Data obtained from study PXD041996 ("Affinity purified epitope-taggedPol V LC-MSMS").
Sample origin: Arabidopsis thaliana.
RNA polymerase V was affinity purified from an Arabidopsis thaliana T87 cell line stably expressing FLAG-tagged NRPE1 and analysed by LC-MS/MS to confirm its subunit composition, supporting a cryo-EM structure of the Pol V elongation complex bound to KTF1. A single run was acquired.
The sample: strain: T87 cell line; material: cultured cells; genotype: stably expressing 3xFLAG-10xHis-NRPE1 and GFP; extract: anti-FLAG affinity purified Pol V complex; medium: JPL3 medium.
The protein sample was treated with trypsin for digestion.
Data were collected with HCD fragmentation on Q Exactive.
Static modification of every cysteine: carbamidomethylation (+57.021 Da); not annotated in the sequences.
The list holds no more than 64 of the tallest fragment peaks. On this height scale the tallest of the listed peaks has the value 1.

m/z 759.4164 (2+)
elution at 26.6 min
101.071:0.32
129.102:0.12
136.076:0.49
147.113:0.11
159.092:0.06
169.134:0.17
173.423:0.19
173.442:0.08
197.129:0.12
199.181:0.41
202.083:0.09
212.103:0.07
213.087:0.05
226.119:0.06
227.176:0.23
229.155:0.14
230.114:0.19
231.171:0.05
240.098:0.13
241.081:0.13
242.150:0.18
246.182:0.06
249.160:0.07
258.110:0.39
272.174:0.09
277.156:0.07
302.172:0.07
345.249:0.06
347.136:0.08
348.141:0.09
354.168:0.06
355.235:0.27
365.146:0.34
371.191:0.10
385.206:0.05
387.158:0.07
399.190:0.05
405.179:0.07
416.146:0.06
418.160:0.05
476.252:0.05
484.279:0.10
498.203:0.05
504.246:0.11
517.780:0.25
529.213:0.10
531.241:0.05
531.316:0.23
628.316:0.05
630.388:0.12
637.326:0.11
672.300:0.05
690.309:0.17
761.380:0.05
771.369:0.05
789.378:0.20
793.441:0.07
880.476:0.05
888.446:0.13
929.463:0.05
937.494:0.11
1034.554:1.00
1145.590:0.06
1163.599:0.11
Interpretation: LLQEPGSYVGEVVK
Estimated probability: 99%
PTMs: none | Elemental formula: C69H112N16O22 | Precursor error: +3.0 ppm | Bond coverage: 11 of 13 | Peptide ends: one end was not made by the enzyme
Peak labels: y1 (147.113), y2 (246.182), y3 (345.249), y5 (531.316), y6 (630.388), y7 (793.441), y8 (880.476), y9 (937.494), y10 (1034.554), y10++ (517.780), y11 (1163.599), b2 (227.176), b3 (355.235), b4 (484.279), b8 (888.446), y1-H2O (129.102), y2-NH3 (229.155), y11-H2O (1145.590), y12-H2O++ (637.326), a2 (199.181), QE-CO internal (230.114), QE-H2O internal (240.098), LQ internal (242.150), QE internal (258.110), LQE internal (371.191), VGEV internal (385.206), PGSY internal (405.179), PGSYV internal (504.246), Imm-Q (101.071), Imm-Y (136.076)